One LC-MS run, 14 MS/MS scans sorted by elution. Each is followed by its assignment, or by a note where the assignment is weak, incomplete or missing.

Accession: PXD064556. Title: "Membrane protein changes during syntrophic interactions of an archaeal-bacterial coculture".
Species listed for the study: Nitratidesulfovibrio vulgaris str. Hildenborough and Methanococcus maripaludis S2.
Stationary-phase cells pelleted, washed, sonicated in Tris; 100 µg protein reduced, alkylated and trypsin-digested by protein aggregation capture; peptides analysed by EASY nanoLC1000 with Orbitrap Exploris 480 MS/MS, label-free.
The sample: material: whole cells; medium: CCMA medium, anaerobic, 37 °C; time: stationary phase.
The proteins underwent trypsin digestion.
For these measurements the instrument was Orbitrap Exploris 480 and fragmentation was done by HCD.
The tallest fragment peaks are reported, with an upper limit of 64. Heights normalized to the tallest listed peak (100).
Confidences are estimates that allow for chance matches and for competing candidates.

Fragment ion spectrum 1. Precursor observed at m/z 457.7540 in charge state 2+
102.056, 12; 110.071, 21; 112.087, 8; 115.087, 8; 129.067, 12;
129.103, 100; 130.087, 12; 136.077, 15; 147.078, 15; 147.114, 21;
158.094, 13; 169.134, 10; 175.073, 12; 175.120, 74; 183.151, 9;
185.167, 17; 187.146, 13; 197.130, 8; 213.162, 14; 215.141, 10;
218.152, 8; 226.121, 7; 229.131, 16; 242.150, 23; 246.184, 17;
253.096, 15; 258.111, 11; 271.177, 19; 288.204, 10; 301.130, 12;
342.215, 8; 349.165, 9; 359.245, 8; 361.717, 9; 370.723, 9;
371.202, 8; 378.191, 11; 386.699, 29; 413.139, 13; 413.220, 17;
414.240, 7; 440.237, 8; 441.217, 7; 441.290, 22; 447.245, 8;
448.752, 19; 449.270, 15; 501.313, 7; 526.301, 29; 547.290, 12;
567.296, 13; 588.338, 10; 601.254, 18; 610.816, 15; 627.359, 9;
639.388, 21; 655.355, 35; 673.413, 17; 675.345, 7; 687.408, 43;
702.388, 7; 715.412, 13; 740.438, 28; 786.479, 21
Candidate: SSTILHEK (very strong, 99%)
Cleavages seen: 6 of 7
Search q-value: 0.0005
Precursor neutral mass: 913.493 Da
Order not shown by the fragments: H6-E7
Explained peaks: 147.114 -> y1 | 413.220 -> y3 | 526.301 -> y4 | 639.388 -> y5 | 740.438 -> y6 | 370.723 -> y6²⁺ | 414.240 -> y7²⁺ | 175.073 -> b2 | 129.103 -> y1-H2O | 130.087 -> y1-NH3 | 361.717 -> y6-H2O²⁺ | 258.111 -> b3-H2O | 371.202 -> b4-H2O | 147.078 -> a2 | 448.752 -> precursor-H2O²⁺ | 102.056 -> imm E | 110.071 -> imm H

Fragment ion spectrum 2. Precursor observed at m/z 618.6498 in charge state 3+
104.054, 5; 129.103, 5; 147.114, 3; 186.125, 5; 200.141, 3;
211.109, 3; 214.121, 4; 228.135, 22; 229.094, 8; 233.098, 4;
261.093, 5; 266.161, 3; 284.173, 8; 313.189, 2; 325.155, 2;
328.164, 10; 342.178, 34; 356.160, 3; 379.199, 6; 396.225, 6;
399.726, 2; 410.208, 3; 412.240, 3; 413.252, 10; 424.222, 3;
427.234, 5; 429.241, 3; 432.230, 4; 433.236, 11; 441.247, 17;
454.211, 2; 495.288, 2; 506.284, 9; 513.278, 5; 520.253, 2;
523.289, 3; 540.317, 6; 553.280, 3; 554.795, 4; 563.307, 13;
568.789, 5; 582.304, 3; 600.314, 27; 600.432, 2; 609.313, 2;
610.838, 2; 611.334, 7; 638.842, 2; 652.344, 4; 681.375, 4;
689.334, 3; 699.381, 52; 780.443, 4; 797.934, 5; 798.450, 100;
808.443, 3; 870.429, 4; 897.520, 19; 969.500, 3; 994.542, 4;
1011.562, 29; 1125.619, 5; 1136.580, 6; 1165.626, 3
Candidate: MEATKQPVVFNHSTHK (strong, 90%)
Cleavages seen: 7 of 15
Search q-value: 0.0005
Precursor neutral mass: 1852.928 Da
Order not shown by the fragments: M1-E2, A3-Q6, P7-V8, F10-N11, H12-T14
Explained peaks: 147.114 -> y1 | 284.173 -> y2 | 609.313 -> y5 | 870.429 -> y7 | 969.500 -> y8 | 1165.626 -> y10 | 261.093 -> b2 | 689.334 -> b6 | 129.103 -> y1-H2O | 266.161 -> y2-H2O | 233.098 -> a2 | 104.054 -> imm M

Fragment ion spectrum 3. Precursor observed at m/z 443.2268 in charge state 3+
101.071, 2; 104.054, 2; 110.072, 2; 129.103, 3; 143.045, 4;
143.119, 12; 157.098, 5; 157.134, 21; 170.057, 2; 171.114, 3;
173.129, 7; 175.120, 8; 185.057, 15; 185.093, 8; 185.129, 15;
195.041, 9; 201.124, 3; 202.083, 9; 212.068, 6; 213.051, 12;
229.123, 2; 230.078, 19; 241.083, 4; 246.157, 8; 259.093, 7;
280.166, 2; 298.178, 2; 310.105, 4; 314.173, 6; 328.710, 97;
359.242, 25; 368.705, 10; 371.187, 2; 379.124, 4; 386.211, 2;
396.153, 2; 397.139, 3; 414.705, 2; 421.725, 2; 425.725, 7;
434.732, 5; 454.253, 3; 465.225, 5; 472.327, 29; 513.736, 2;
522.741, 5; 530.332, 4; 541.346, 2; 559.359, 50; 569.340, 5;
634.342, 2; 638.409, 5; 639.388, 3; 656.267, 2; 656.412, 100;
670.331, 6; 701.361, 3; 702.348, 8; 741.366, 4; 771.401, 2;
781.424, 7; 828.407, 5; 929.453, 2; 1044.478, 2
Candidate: GLLDTSASEHAAR (strong, 90%)
Cleavages seen: 9 of 12
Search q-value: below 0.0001
Precursor neutral mass: 1326.659 Da
Order not shown by the fragments: G1-L2, S8-E9, H10-A11
Explained peaks: 175.120 -> y1 | 246.157 -> y2 | 454.253 -> y4 | 670.331 -> y6 | 741.366 -> y7 | 371.187 -> y7²⁺ | 828.407 -> y8 | 414.705 -> y8²⁺ | 929.453 -> y9 | 465.225 -> y9²⁺ | 1044.478 -> y10 | 522.741 -> y10²⁺ | 171.114 -> b2 | 513.736 -> y10-H2O²⁺ | 143.119 -> a2 | 110.072 -> imm H
Probably mixed in: DNPSIIAR, charge 2, m/z 443.25; its peaks: 230.078 -> b2 | 359.242 -> y3 | 472.327 -> y4 | 559.359 -> y5 | 656.412 -> y6

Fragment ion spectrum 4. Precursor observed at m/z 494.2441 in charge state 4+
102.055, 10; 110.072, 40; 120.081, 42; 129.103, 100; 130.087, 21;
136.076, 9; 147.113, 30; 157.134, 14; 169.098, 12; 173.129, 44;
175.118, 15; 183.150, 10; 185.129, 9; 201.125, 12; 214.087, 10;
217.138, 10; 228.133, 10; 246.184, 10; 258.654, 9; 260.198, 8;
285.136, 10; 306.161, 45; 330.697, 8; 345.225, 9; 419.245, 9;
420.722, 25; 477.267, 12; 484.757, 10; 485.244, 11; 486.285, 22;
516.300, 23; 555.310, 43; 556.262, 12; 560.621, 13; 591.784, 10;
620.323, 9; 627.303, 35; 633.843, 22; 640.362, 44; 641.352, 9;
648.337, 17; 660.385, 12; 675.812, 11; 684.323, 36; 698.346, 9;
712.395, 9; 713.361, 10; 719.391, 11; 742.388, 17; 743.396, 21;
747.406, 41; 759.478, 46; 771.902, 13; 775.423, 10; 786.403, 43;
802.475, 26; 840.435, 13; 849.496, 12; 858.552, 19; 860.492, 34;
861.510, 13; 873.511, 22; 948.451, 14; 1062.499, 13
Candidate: FM(ox)HFEGAIRHESPLMR (strong, 90%)
Cleavages seen: 7 of 15
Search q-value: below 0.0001
Precursor neutral mass: 1972.947 Da
Order not shown by the fragments: F1-M2, F4-E5, G6-S12
Explained peaks: 175.118 -> y1 | 306.161 -> y2 | 419.245 -> y3 | 516.300 -> y4 | 258.654 -> y4²⁺ | 633.843 -> y11²⁺ | 771.902 -> y13²⁺ | 840.435 -> y14²⁺ | 560.621 -> y14³⁺ | 102.055 -> imm E | 110.072 -> imm H | 120.081 -> imm F

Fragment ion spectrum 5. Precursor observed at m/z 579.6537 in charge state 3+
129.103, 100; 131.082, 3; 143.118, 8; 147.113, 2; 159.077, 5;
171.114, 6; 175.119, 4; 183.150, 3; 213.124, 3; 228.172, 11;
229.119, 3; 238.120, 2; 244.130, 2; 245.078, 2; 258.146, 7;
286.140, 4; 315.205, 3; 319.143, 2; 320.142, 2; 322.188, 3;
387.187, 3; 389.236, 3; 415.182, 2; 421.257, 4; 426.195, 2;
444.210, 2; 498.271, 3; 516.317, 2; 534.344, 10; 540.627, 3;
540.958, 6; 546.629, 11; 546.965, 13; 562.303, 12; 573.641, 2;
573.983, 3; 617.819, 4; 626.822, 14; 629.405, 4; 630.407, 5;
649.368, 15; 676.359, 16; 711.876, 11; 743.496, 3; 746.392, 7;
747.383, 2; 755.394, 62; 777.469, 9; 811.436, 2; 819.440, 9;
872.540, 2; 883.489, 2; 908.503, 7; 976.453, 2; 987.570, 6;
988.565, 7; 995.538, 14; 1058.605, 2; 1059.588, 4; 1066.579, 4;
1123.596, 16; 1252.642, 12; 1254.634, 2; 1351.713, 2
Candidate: VKSAVEGASMKDLVFR (very strong, 99%)
Cleavages seen: 15 of 15
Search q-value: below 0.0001
Precursor neutral mass: 1735.939 Da
Order not shown by the fragments: none
Explained peaks: 175.119 -> y1 | 322.188 -> y2 | 421.257 -> y3 | 534.344 -> y4 | 649.368 -> y5 | 777.469 -> y6 | 389.236 -> y6²⁺ | 908.503 -> y7 | 995.538 -> y8 | 498.271 -> y8²⁺ | 1066.579 -> y9 | 1123.596 -> y10 | 562.303 -> y10²⁺ | 1252.642 -> y11 | 626.822 -> y11²⁺ | 1351.713 -> y12 | 676.359 -> y12²⁺ | 711.876 -> y13²⁺ | 755.394 -> y14²⁺ | 819.440 -> y15²⁺ | 546.629 -> y15³⁺ | 228.172 -> b2 | 315.205 -> b3 | 617.819 -> y11-H2O²⁺ | 746.392 -> y14-H2O²⁺ | 811.436 -> b9-H2O | 573.983 -> precursor-NH3³⁺ | 131.082 -> SA-CO internal | 143.118 -> AV-CO internal | 159.077 -> SA internal | 171.114 -> AV internal | 229.119 -> VE internal | 244.130 -> KD internal | 258.146 -> SAV internal | 286.140 -> VEG internal | 387.187 -> SAVE internal | 546.965 -> y15³⁺ iso1

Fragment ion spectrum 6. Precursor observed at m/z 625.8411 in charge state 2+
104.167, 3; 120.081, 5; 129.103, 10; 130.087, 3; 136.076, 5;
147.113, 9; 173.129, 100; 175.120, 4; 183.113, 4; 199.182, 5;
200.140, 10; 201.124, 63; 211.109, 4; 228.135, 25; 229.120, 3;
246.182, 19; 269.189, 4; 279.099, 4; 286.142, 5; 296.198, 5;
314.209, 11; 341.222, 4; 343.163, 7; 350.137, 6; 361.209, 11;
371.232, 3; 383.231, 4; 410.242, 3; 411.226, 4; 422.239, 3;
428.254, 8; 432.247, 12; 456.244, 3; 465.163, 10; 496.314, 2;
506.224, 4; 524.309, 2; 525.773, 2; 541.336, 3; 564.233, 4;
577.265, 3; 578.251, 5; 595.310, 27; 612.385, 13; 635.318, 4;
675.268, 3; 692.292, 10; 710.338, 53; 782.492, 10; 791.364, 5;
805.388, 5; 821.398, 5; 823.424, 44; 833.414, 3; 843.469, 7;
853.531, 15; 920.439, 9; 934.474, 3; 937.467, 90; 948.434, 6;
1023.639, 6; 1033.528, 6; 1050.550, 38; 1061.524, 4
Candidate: SLINIDYADVK (very strong, 99%)
Cleavages seen: 9 of 10
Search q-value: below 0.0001
Precursor neutral mass: 1249.668 Da
Order not shown by the fragments: S1-L2
Explained peaks: 147.113 -> y1 | 246.182 -> y2 | 361.209 -> y3 | 432.247 -> y4 | 595.310 -> y5 | 710.338 -> y6 | 823.424 -> y7 | 937.467 -> y8 | 1050.550 -> y9 | 201.124 -> b2 | 314.209 -> b3 | 428.254 -> b4 | 541.336 -> b5 | 129.103 -> y1-H2O | 130.087 -> y1-NH3 | 920.439 -> y8-NH3 | 1033.528 -> y9-NH3 | 183.113 -> b2-H2O | 296.198 -> b3-H2O | 410.242 -> b4-H2O | 411.226 -> b4-NH3 | 524.309 -> b5-NH3 | 173.129 -> a2 | 200.140 -> IN-CO internal | 228.135 -> IN internal | 229.120 -> ID internal | 279.099 -> DY internal | 286.142 -> ADV internal | 341.222 -> LIN internal | 343.163 -> NID internal | 350.137 -> DYA internal | 456.244 -> INID internal | 465.163 -> DYAD internal | 506.224 -> NIDY internal | 136.076 -> imm Y

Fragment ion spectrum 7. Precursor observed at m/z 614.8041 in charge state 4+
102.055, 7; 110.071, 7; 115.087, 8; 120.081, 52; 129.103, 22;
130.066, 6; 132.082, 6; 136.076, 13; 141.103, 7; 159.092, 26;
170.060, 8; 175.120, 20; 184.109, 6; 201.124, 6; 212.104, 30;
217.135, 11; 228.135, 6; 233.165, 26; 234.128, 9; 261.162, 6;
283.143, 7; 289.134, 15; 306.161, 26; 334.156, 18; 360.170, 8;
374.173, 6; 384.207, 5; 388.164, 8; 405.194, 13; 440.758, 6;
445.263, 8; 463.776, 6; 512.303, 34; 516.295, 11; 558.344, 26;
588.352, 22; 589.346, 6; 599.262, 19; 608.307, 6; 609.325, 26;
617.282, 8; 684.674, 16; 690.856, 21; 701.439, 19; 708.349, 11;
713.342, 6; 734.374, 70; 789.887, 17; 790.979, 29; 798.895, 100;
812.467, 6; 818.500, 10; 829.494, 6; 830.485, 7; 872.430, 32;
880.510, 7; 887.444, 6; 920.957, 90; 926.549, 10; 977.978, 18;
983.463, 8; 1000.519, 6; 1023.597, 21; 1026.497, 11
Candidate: WFAPNPFESYADREGWSLKR (very strong, 99%)
Cleavages seen: 11 of 19
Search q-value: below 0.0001
Precursor neutral mass: 2455.187 Da
Order not shown by the fragments: W1-F2, A11-D12, R13-K19
Explained peaks: 175.120 -> y1 | 516.295 -> y8²⁺ | 609.325 -> y10²⁺ | 690.856 -> y11²⁺ | 734.374 -> y12²⁺ | 798.895 -> y13²⁺ | 872.430 -> y14²⁺ | 920.957 -> y15²⁺ | 977.978 -> y16²⁺ | 1026.497 -> y17²⁺ | 684.674 -> y17³⁺ | 708.349 -> y18³⁺ | 334.156 -> b2 | 405.194 -> b3 | 713.342 -> b6 | 789.887 -> y13-H2O²⁺ | 599.262 -> b5-NH3 | 306.161 -> a2 | 184.109 -> PN-CO internal | 201.124 -> SL internal | 212.104 -> PN internal | 283.143 -> APN internal | 374.173 -> PFE internal | 102.055 -> imm E | 120.081 -> imm F | 136.076 -> imm Y | 159.092 -> imm W

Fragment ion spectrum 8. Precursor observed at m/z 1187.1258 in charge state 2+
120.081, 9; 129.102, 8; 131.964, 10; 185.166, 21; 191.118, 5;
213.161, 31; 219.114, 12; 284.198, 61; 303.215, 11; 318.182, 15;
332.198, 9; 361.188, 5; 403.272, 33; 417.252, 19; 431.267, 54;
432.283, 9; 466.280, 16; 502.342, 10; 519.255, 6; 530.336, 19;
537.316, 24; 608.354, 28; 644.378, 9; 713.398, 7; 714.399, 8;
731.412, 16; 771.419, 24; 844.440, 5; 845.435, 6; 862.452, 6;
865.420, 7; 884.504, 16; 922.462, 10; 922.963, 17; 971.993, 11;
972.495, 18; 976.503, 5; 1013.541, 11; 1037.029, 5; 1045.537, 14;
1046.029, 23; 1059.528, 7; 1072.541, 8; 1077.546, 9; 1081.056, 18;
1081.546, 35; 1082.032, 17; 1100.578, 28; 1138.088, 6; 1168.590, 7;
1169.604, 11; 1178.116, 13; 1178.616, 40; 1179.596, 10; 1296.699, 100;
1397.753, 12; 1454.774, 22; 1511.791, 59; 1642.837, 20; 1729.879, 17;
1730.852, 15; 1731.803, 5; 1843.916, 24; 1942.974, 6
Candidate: VIAFVNSMGGTPVSELYAAYRK (very strong, 99%)
Cleavages seen: 18 of 21
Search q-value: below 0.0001
Precursor neutral mass: 2372.237 Da
Order not shown by the fragments: V1-I2, P12-V13, R21-K22
Explained peaks: 303.215 -> y2 | 466.280 -> y3 | 537.316 -> y4 | 608.354 -> y5 | 771.419 -> y6 | 884.504 -> y7 | 1013.541 -> y8 | 1100.578 -> y9 | 1296.699 -> y11 | 1397.753 -> y12 | 1454.774 -> y13 | 1511.791 -> y14 | 1642.837 -> y15 | 1729.879 -> y16 | 1843.916 -> y17 | 922.462 -> y17²⁺ | 1942.974 -> y18 | 971.993 -> y18²⁺ | 1081.056 -> y20²⁺ | 213.161 -> b2 | 284.198 -> b3 | 431.267 -> b4 | 530.336 -> b5 | 644.378 -> b6 | 731.412 -> b7 | 862.452 -> b8 | 976.503 -> b10 | 1077.546 -> b11 | 129.102 -> y1-H2O | 1072.541 -> y20-NH3²⁺ | 713.398 -> b7-H2O | 844.440 -> b8-H2O | 845.435 -> b8-NH3 | 1059.528 -> b11-H2O | 185.166 -> a2 | 403.272 -> a4 | 502.342 -> a5 | 1178.116 -> precursor-H2O²⁺ | 1178.616 -> precursor-NH3²⁺ | 191.118 -> AF-CO internal | 219.114 -> AF internal | 318.182 -> AFV internal | 332.198 -> IAF internal | 361.188 -> FVN internal | 120.081 -> imm F | 922.963 -> y17²⁺ iso1 | 972.495 -> y18²⁺ iso1

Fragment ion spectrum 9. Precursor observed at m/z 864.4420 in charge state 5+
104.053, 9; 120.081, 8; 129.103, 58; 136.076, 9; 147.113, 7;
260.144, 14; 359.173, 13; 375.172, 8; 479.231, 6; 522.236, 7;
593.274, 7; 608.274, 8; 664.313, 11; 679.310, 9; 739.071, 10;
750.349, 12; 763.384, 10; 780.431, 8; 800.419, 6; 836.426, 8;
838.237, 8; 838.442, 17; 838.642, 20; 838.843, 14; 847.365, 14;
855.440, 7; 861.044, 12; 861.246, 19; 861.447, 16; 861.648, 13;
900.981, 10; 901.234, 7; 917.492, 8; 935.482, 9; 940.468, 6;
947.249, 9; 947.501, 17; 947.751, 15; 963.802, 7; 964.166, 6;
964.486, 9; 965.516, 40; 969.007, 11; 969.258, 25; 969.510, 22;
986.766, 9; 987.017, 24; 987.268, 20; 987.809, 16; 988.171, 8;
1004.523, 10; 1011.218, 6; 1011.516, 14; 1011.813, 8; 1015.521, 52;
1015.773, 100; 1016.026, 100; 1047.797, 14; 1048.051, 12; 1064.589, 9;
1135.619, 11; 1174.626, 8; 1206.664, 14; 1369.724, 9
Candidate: MKDASWEEILSRLNEATETRSDAALAAALGLSHQAIYSAK (weak, 60%)
Precursor neutral mass: 4317.174 Da
Explained peaks: 147.113 -> y1 | 780.431 -> y7 | 917.492 -> y8 | 1004.523 -> y9 | 1174.626 -> y11 | 739.071 -> y22³⁺ | 838.237 -> y39⁵⁺ | 260.144 -> b2 | 375.172 -> b3 | 963.802 -> b26³⁺ | 129.103 -> y1-H2O | 861.044 -> precursor-NH3⁵⁺ | 104.053 -> imm M | 136.076 -> imm Y | 838.442 -> y39⁵⁺ iso1 | 838.642 -> y39⁵⁺ iso2 | 838.843 -> y39⁵⁺ iso3 | 861.246 -> precursor-NH3⁵⁺ iso1 | 861.447 -> precursor-NH3⁵⁺ iso2 | 861.648 -> precursor-NH3⁵⁺ iso3

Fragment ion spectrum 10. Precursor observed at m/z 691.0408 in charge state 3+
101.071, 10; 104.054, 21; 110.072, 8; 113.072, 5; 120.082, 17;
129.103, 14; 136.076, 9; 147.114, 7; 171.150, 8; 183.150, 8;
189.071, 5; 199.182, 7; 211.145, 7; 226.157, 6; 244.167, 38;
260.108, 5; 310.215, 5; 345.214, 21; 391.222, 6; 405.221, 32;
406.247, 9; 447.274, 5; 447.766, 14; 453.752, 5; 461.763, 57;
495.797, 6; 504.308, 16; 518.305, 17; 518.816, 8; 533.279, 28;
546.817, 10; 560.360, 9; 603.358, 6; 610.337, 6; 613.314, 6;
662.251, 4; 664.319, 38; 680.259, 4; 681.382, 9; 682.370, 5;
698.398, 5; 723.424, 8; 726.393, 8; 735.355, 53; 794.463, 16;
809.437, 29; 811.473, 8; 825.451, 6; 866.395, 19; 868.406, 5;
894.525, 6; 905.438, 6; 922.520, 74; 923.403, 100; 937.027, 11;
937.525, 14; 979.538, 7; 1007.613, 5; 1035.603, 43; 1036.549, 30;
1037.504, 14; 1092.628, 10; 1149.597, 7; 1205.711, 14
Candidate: LPVIHYAQLLGMAMGMTPK (strong, 95%)
Cleavages seen: 14 of 18
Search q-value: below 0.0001
Precursor neutral mass: 2070.101 Da
Order not shown by the fragments: L1-P2, I4-H5, L10-G11, G15-M16
Explained peaks: 147.114 -> y1 | 244.167 -> y2 | 345.214 -> y3 | 533.279 -> y5 | 664.319 -> y6 | 735.355 -> y7 | 866.395 -> y8 | 1149.597 -> y11 | 211.145 -> b2 | 310.215 -> b3 | 560.360 -> b5 | 723.424 -> b6 | 794.463 -> b7 | 922.520 -> b8 | 461.763 -> b8²⁺ | 1035.603 -> b9 | 518.305 -> b9²⁺ | 1205.711 -> b11 | 603.358 -> b11²⁺ | 129.103 -> y1-H2O | 226.157 -> y2-H2O | 183.150 -> a2 | 894.525 -> a8 | 1007.613 -> a9 | 189.071 -> GM internal | 260.108 -> GMA internal | 447.274 -> PVIH internal | 610.337 -> PVIHY internal | 101.071 -> imm Q | 104.054 -> imm M | 110.072 -> imm H | 136.076 -> imm Y

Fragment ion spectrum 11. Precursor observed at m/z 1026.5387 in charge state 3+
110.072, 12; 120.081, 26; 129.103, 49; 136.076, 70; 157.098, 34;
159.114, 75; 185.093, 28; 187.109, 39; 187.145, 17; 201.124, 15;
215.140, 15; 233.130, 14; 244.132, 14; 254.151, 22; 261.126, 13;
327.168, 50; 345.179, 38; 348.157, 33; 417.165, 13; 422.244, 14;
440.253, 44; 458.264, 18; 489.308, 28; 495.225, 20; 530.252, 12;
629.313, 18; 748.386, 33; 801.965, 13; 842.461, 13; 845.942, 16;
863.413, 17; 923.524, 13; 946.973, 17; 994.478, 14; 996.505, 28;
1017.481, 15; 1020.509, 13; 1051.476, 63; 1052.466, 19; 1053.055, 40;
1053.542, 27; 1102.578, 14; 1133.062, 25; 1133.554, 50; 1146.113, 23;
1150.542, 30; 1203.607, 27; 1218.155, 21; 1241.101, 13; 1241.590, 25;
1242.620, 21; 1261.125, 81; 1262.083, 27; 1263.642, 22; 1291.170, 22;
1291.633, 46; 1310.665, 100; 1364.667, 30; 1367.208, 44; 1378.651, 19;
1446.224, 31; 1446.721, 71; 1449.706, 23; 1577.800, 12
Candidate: SVGTIVDDSVIVSDIKADLVGMDGSDGLATK (strong, 90%)
Cleavages seen: 21 of 30
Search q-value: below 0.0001
Precursor neutral mass: 3076.594 Da
Order not shown by the fragments: S1-V2, S13-D14, G21-M22, G24-D26, G27-K31
Explained peaks: 489.308 -> y5 | 748.386 -> y8 | 863.413 -> y9 | 1051.476 -> y11 | 1150.542 -> y12 | 1263.642 -> y13 | 1378.651 -> y14 | 1449.706 -> y15 | 1577.800 -> y16 | 845.942 -> y17²⁺ | 946.973 -> y19²⁺ | 996.505 -> y20²⁺ | 1053.055 -> y21²⁺ | 1102.578 -> y22²⁺ | 1146.113 -> y23²⁺ | 1203.607 -> y24²⁺ | 1261.125 -> y25²⁺ | 1310.665 -> y26²⁺ | 1367.208 -> y27²⁺ | 1446.224 -> y29²⁺ | 187.109 -> b2 | 244.132 -> b3 | 345.179 -> b4 | 458.264 -> b5 | 129.103 -> y1-H2O | 327.168 -> b4-H2O | 440.253 -> b5-H2O | 159.114 -> a2 | 1020.509 -> precursor-H2O³⁺ | 157.098 -> VG internal | 187.145 -> TI-CO internal | 215.140 -> TI internal | 417.165 -> VDDS internal | 1446.721 -> y29²⁺ iso1

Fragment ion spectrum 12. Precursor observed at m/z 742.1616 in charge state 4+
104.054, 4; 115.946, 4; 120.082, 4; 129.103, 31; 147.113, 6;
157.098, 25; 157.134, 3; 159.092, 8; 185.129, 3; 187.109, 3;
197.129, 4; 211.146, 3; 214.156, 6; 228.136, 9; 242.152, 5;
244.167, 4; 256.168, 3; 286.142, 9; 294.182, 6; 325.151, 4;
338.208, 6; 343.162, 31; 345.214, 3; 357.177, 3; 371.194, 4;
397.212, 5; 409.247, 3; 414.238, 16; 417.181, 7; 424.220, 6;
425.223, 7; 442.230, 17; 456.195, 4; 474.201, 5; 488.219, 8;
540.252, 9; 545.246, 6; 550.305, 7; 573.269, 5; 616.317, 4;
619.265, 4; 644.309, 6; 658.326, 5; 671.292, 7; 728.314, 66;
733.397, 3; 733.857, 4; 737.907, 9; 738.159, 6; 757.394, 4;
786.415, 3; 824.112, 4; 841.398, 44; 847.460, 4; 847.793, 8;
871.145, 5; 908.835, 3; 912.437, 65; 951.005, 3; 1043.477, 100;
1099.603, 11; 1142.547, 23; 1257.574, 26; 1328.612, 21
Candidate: QLLAALQDIVKDMGLAWPEKATIDTPK (strong, 90%)
Cleavages seen: 8 of 26
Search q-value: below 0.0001
Precursor neutral mass: 2964.617 Da
Order not shown by the fragments: Q1-L2, A5-V10, K11-W17, P18-D24
Explained peaks: 147.113 -> y1 | 244.167 -> y2 | 345.214 -> y3 | 1099.603 -> y10 | 550.305 -> y10²⁺ | 951.005 -> y17²⁺ | 847.460 -> y23³⁺ | 871.145 -> y24³⁺ | 908.835 -> y25³⁺ | 242.152 -> b2 | 129.103 -> y1-H2O | 442.230 -> y4-H2O | 338.208 -> b3-NH3 | 409.247 -> b4-NH3 | 214.156 -> a2 | 737.907 -> precursor-NH3⁴⁺ | 104.054 -> imm M | 159.092 -> imm W | 738.159 -> precursor-NH3⁴⁺ iso1 | 847.793 -> y23³⁺ iso1

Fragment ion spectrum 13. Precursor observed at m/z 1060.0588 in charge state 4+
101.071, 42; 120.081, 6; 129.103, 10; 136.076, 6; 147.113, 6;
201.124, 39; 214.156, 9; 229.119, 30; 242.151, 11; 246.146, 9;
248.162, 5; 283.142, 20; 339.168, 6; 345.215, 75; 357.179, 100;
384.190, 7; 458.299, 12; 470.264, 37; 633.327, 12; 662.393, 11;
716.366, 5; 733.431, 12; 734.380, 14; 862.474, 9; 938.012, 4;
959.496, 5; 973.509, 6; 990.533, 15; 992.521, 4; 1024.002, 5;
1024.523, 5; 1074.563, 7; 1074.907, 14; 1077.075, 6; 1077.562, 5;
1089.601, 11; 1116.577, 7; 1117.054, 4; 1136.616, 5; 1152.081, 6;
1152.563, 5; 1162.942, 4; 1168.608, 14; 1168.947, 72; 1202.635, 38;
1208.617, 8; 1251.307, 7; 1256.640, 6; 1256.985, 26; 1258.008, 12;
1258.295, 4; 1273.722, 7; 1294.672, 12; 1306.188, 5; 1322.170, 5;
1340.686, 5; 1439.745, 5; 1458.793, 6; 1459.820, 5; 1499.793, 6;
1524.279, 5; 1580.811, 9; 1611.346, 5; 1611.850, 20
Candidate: DLQIYTPGQPQGAVKNFIDFMKSAEGQALVQEAGFIPTK (strong, 90%)
Cleavages seen: 17 of 38
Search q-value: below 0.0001
Precursor neutral mass: 4236.206 Da
Order not shown by the fragments: D1-L2, P7-Q9, P10-E25, G26-Q27, A28-L29, G34-F35
Explained peaks: 147.113 -> y1 | 248.162 -> y2 | 345.215 -> y3 | 458.299 -> y4 | 662.393 -> y6 | 733.431 -> y7 | 862.474 -> y8 | 990.533 -> y9 | 1089.601 -> y10 | 1273.722 -> y12 | 1458.793 -> y14 | 1611.346 -> y30²⁺ | 1074.563 -> y30³⁺ | 1168.608 -> y33³⁺ | 1256.640 -> y35³⁺ | 229.119 -> b2 | 357.179 -> b3 | 470.264 -> b4 | 633.327 -> b5 | 734.380 -> b6 | 129.103 -> y1-H2O | 973.509 -> y9-NH3 | 339.168 -> b3-H2O | 716.366 -> b6-H2O | 201.124 -> a2 | 214.156 -> LQ-CO internal | 242.151 -> LQ internal | 283.142 -> PGQ internal | 384.190 -> TPGQ internal | 101.071 -> imm Q | 120.081 -> imm F | 136.076 -> imm Y

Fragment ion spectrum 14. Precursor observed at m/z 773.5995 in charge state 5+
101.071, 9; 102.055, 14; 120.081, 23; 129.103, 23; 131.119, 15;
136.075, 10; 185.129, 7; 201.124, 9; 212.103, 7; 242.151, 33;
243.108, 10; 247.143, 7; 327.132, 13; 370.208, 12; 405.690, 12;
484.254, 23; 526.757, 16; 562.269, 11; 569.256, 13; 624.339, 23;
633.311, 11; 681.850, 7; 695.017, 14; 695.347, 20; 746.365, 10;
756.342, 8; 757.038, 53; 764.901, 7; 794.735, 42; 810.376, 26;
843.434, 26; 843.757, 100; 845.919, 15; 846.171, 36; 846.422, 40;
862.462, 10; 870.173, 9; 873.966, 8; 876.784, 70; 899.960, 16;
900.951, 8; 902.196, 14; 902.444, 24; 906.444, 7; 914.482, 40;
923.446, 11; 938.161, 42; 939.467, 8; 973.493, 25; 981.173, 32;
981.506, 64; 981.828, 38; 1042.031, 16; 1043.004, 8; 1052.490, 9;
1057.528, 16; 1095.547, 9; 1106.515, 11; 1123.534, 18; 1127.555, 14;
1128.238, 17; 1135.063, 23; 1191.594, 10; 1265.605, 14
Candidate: LQQNPNDLEALVFLGEHFLGHEDWARAEAFLQR (very strong, 99%)
Cleavages seen: 18 of 32
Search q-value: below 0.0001
Precursor neutral mass: 3862.961 Da
Order not shown by the fragments: L1-Q2, P5-N6, G15-E16, L19-H21, W24-R33
Explained peaks: 624.339 -> y10²⁺ | 681.850 -> y11²⁺ | 746.365 -> y12²⁺ | 899.960 -> y15²⁺ | 973.493 -> y16²⁺ | 1042.031 -> y17²⁺ | 695.017 -> y17³⁺ | 1135.063 -> y19²⁺ | 757.038 -> y19³⁺ | 1191.594 -> y20²⁺ | 794.735 -> y20³⁺ | 843.757 -> y21³⁺ | 876.784 -> y22³⁺ | 914.482 -> y23³⁺ | 938.161 -> y24³⁺ | 981.173 -> y25³⁺ | 1127.555 -> y29³⁺ | 242.151 -> b2 | 370.208 -> b3 | 484.254 -> b4 | 695.347 -> b6 | 810.376 -> b7 | 923.446 -> b8 | 1052.490 -> b9 | 1123.534 -> b10 | 906.444 -> b8-NH3 | 1106.515 -> b10-NH3 | 1095.547 -> a10 | 185.129 -> AL internal | 212.103 -> NP internal | 243.108 -> QN internal | 247.143 -> VF internal | 327.132 -> PND internal | 569.256 -> PNDLE internal | 101.071 -> imm Q | 102.055 -> imm E | 120.081 -> imm F | 981.506 -> y25³⁺ iso1